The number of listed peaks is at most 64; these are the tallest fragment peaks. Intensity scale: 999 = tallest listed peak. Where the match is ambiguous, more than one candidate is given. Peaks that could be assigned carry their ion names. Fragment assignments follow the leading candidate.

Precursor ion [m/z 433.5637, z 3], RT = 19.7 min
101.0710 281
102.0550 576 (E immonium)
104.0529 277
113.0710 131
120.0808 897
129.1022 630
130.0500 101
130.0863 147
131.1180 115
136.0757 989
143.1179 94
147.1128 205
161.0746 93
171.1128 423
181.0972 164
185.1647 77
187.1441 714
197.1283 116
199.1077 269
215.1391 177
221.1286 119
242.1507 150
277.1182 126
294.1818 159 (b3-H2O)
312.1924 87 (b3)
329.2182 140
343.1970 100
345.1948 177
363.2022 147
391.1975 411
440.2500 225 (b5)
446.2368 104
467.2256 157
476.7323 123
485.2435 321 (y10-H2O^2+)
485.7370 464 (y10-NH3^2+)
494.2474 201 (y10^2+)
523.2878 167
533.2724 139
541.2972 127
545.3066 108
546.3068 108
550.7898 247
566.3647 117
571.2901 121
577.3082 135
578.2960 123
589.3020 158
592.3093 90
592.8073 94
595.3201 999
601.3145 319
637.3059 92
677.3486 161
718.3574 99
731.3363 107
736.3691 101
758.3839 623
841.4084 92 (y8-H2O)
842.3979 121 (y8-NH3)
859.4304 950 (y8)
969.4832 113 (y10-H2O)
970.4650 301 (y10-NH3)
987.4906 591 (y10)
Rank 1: LPTGASGNSEPLR
How sure: 25%
Other contenders: IQKPSETGYFK with an M+1 precursor (prob. 10%)
Another sequence also explains some of the peaks.
Precursor neutral mass: 1297.669 Da

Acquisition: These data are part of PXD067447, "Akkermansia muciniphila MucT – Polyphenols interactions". Biological source: Akkermansia muciniphila ATCC BAA-835. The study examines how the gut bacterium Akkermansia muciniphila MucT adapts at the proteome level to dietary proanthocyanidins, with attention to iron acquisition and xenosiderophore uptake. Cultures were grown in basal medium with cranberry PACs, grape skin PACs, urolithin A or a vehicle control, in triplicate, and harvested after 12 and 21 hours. Sample conditions: strain: MucT (ATCC BAA-835); material: cells; medium: basal medium; treatment: vehicle control; time: 12 h. Enzyme: trypsin. MS instrument: Orbitrap Exploris 480 | fragmentation: HCD.